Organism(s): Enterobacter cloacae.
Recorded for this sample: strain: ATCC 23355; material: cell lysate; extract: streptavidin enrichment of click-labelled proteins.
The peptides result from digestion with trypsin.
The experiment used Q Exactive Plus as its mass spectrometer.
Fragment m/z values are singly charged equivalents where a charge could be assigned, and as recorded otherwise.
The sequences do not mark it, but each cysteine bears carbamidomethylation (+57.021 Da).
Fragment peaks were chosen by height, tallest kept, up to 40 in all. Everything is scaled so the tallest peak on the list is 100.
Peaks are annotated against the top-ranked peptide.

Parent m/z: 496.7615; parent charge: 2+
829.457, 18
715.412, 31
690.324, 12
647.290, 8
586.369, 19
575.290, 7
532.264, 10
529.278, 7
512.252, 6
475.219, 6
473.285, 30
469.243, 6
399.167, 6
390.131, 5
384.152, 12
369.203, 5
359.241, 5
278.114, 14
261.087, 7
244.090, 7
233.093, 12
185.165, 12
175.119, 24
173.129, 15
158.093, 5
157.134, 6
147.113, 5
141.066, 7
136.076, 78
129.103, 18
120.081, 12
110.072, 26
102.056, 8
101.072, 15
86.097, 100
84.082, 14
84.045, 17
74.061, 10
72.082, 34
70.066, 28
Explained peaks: 175.119: y1, 359.241: y3, 473.285: y4, 586.369: y5, 715.412: y6, 829.457: y7, 278.114: b2, 158.093: y1-NH3, 261.087: b2-NH3, 390.131: b3-NH3, 84.045: imm E-H2O, 86.097: imm L/I, 102.056: imm E, 136.076: imm Y
Candidates:
  YNEINAIR - confident
Modified residues: none; Elemental formula: C43H69N13O14; Precursor error: -0.2 ppm; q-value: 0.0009; Precursor neutral mass: 991.508 Da; Order not shown by the fragments: A6-I7